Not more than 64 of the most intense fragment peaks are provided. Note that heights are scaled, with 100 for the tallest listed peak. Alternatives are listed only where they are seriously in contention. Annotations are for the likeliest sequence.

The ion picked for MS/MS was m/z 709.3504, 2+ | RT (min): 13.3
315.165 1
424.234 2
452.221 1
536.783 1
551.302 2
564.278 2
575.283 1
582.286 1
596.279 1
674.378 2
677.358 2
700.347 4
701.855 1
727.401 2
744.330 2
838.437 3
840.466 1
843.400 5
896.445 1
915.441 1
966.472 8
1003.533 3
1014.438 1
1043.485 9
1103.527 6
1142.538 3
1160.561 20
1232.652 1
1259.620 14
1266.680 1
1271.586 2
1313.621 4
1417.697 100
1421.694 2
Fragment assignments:
- 674.378: y6
- 966.472: y8 +EY
- 1103.527: y9 +H
- 1160.561: y10 +G
- 1259.620: y11 +V
- 315.165: b4
- 452.221: b5 +H
- 744.330: b7 +EY
- 843.400: b8 +V
- 1043.485: b10 +AE
- 1142.538: b11 +V
- 1271.586: b12 +E
- 1313.621: y12-NH3
- 700.347: parent-H2O(2+)
- 1417.697: parent
Possible peptides: {"SAVGHEYVAEVEK": "99%"}
Modified residues: none
Calculated monoisotopic mass: 1416.6885 Da
Error: -1.6 ppm
Explained intensity: 86%
Cleavages seen: 9 of 12
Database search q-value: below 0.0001
Protein match: Hematopoietic lineage cell-specific protein (HCLS1, P14317)
Protein's organism: Homo sapiens
Neutral mass: 1416.686 Da
Order not shown by the fragments: S1-A2, E6-Y7, A9-E10

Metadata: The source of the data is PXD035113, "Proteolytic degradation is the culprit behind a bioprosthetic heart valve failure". The sample was prepared from Homo sapiens. The protease used was trypsin. The peptides were measured on maXis.